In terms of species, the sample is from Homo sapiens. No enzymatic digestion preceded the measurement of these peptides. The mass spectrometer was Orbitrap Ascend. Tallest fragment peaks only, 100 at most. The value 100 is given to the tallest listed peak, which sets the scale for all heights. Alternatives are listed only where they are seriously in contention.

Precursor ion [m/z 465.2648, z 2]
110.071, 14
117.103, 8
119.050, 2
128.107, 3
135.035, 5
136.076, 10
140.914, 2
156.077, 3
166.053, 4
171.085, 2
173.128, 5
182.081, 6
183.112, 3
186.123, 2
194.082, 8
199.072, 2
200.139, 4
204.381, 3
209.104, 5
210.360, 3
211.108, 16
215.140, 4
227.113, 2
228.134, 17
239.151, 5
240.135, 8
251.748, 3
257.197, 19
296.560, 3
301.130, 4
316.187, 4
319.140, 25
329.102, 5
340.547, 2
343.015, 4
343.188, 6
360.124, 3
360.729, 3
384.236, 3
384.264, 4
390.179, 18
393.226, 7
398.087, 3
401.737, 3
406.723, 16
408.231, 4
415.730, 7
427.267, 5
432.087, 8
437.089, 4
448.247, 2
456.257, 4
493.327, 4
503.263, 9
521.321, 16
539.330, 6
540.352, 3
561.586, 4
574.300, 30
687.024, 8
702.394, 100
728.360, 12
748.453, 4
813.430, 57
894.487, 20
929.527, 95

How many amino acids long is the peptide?
Its length is 8 residues.

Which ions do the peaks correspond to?
110.071 is imm H; 136.076 is imm Y; 182.081 is y1; 200.139 is a2; 209.104 is internal AH; 211.108 is b2-NH3; 228.134 is b2; 301.130 is y2-H2O; 319.140 is y2; 343.188 is y6-NH3(2+); 384.264 is internal KAIA; 390.179 is y3; 393.226 is internal AIAH; 415.730 is y7(2+); 427.267 is b4; 456.257 is p-H2O(2+); 503.263 is y4; 540.352 is b5; 574.300 is y5; 702.394 is y6; 748.453 is b7; 813.430 is y7-NH3; 929.527 is p

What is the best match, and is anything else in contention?
VQKAIAHY
Estimated probability: 99%
Runners-up: none

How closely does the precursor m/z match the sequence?
From the calculated m/z, 465.2638, an error of +2.1 ppm follows.

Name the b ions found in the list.
b2, b4, b5 and b7.